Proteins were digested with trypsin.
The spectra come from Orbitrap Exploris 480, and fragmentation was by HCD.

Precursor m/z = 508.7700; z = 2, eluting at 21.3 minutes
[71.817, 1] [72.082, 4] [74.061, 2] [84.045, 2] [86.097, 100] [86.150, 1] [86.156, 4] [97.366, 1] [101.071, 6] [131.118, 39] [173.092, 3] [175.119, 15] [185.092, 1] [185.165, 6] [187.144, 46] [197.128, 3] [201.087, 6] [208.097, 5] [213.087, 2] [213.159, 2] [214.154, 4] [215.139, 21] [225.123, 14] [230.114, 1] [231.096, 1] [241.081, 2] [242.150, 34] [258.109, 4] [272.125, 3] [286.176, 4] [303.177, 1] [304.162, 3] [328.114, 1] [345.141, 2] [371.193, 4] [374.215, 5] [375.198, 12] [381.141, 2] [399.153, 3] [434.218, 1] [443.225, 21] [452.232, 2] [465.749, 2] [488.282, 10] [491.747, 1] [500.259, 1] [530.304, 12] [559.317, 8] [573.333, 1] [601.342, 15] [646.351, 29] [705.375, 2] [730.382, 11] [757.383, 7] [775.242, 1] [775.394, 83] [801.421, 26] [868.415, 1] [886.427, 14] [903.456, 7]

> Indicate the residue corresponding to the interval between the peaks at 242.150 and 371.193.
The two peaks differ by 129.043; this matches glutamate (E), residue mass 129.043.

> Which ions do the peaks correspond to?
immonium E-H2O 84.05, immonium L/I 86.10, immonium Q 101.07, AE-CO internal 173.09, y1 175.12, AE internal 201.09, a2 214.15, b2-NH3 225.12, QE-CO internal 230.11, b2 242.15, QE internal 258.11, y2 304.16, QES internal 345.14, b3 371.19, y3 375.20, y8-H2O²⁺ 443.23, y8²⁺ 452.23, y4 488.28, parent-NH3²⁺ 500.26, y5 559.32, y6 646.35, y7-H2O 757.38, y7 775.39, y8-NH3 886.43, y8 903.46

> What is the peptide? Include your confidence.
LQESALAER
Certainty: 99%
Probably mixed in: TLAEAGVAAGR [z=2] - b2 215.14, b3 286.18, y3 303.18, y4 374.22, y6 530.30, y7 601.34, y8 730.38, y9 801.42